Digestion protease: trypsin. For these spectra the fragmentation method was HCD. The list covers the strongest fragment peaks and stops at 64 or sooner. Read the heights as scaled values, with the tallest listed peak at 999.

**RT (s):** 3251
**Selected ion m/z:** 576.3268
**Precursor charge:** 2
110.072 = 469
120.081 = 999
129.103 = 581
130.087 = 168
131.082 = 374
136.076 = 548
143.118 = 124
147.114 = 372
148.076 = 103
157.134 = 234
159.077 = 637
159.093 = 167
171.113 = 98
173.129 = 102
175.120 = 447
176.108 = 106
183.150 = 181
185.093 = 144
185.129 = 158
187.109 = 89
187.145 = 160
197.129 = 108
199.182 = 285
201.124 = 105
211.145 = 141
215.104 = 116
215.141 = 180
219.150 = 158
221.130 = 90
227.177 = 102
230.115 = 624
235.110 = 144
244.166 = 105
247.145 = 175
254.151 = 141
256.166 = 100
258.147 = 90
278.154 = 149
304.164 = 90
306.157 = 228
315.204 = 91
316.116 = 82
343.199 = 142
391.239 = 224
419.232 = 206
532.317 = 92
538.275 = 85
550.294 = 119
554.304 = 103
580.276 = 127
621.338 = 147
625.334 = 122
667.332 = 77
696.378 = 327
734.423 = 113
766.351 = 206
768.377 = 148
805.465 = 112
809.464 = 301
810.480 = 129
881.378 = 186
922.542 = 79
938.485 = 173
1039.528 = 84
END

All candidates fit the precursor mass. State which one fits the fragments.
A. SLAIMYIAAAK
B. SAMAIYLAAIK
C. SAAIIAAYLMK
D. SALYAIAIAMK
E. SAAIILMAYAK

SAAIIAAYLMK, choice C. Matches among the b and y ions: 2 for A, 2 for B, 11 for C, 3 for D and 7 for E.

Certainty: 0.99
Matched peaks:
- y1-H2O+, 129.103
- y1-NH3+, 130.087
- a2+, 131.082
- imm. Y, 136.076
- y1+, 147.114
- b2+, 159.077
- b3+, 230.115
- internal AAI, 256.166
- y2+, 278.154
- a4+, 315.204
- b4+, 343.199
- y3+, 391.239
- internal IAAY, 419.232
- y4+, 554.304
- y5+, 625.334
- y6+, 696.378
- y7+, 809.464
- y8+, 922.542